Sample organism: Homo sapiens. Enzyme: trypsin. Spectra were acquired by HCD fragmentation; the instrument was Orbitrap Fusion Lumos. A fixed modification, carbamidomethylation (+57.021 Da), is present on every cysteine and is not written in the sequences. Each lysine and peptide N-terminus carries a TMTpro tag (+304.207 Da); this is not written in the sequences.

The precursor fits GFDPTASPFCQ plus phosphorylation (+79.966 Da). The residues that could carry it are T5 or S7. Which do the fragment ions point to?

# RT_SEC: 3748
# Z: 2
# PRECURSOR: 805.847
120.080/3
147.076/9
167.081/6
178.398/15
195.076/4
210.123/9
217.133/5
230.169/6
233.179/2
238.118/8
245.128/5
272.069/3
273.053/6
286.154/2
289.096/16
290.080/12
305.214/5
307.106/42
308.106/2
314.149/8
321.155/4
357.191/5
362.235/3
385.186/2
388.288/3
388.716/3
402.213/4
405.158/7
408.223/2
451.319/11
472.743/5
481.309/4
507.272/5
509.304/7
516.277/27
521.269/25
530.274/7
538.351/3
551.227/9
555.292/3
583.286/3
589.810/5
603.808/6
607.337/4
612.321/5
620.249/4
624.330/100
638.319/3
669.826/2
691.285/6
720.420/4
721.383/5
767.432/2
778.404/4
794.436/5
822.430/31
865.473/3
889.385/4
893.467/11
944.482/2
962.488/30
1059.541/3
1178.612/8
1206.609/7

A modification at S7 accounts for b5 at 822.430 and b6 at 893.467, whereas one at T5 does not. Site assignment: S7 (GFDPTAS(ph)PFCQ).

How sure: 99%
Assignments: 120.08 is imm F | 147.08 is y1 | 217.13 is int(PF-CO) | 245.13 is int(PF) | 289.10 is y2-H2O | 290.08 is y2-NH3 | 305.21 is whole tag | 307.11 is y2 | 308.11 is int(FC) | 362.24 is b1 | 405.16 is int(PFC) | 481.31 is a2 | 509.30 is b2 | 551.23 is y4 | 620.25 is y5-H3PO4 | 624.33 is b3 | 691.29 is y6-H3PO4 | 721.38 is b4 | 794.44 is a5 | 822.43 is b5 | 865.47 is a6 | 889.39 is y8-H3PO4 | 893.47 is b6 | 962.49 is b7-H3PO4 | 1059.54 is b8-H3PO4 | 1206.61 is b9-H3PO4